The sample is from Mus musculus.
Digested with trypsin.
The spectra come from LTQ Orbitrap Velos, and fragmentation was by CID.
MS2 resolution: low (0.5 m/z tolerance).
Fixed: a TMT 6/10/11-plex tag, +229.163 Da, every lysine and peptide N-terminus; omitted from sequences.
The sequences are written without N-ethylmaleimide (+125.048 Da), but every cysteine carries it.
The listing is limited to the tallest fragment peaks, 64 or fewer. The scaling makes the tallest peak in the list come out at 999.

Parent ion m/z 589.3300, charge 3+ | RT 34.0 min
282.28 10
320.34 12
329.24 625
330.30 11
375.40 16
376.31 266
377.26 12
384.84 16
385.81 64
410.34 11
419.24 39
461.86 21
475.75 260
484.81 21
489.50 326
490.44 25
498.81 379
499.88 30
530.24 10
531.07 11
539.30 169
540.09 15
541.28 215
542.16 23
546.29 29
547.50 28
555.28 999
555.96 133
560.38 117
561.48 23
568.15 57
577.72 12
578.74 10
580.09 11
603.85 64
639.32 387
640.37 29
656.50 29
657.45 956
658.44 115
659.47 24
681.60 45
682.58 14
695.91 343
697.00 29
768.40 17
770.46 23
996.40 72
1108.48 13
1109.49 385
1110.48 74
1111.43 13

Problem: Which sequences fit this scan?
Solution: HQDASCLPALK
Posterior probability: 0.99

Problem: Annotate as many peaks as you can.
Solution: 376.31 (y1); 489.50 (y2); 560.38 (y3); 657.45 (y4); 329.24 (y4^2); 770.46 (y5); 385.81 (y5^2); 768.40 (b5); 996.40 (b6); 498.81 (b6^2); 1109.49 (b7); 555.28 (b7^2); 603.85 (b8^2); 639.32 (b9^2); 695.91 (b10^2); 546.29 (b7-H2O^2); 377.26 (y1+i); 490.44 (y2+i); 561.48 (y3+i); 658.44 (y4+i); 1110.48 (b7+i)

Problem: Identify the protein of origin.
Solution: Presequence protease, mitochondrial (Pitrm1, Q8K411), residues 551 to 561.

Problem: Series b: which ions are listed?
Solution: b5, b6, b7, b8, b9 and b10.